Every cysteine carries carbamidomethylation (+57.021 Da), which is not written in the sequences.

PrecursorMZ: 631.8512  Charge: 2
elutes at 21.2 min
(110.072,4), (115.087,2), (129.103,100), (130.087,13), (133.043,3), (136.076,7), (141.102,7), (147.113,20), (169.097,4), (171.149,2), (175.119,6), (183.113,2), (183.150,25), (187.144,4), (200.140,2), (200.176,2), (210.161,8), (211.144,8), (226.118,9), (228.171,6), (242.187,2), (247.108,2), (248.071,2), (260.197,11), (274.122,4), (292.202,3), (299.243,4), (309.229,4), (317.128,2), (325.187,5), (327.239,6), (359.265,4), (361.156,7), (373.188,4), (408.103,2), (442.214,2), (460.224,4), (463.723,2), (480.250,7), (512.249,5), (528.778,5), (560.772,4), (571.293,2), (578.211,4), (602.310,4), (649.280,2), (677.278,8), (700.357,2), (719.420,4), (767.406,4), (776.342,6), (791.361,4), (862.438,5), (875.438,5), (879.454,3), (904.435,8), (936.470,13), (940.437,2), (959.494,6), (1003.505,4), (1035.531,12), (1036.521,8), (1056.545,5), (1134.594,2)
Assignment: KVVGCSCLVIK - 0.99
Modified residues: only the fixed ones | Formula: C54H99N15O15S2 | Calculated monoisotopic mass: 1261.6887 Da | Precursor error: -0.6 ppm | Intensity explained: 59% | Backbone bonds with an ion: 9 of 10 | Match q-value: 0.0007 | From protein: Small ribosomal subunit protein eS12y (RPS12C, Q9SKZ3) | Position in protein: 115-125 | Organism: Arabidopsis thaliana | Observed mass: 1261.688 Da
Peak labels: y1 = 147.11; y2 = 260.20; y3 = 359.27; y6 = 719.42; y7 = 879.45; y8 = 936.47; y9 = 1035.53; y10 = 1134.59; b2 = 228.17; b3 = 327.24; b7 = 791.36; b8 = 904.44; b9 = 1003.51; y1-H2O = 129.10; y1-NH3 = 130.09; y2-H2O = 242.19; y8-NH3++ = 460.22; b2-H2O = 210.16; b2-NH3 = 211.14; b3-H2O = 309.23; a2 = 200.18; a3 = 299.24; int. VGC = 317.13; int. SCL = 361.16; int. CLV = 373.19; int. CSC = 408.10; immonium C(cam) = 133.04

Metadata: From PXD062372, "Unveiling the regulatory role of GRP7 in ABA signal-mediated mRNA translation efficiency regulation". Sample origin: Arabidopsis thaliana. Recorded for this sample: material: seedlings, 3 days old; strain: Col-0; genotype: pACTIN2::FLAG-eL18y transgenic; extract: anti-FLAG immunoprecipitate; method: in-gel digest, nanoLC-MS/MS Q Exactive. Peptides were produced with trypsin as the protease. Ion dissociation was performed by HCD.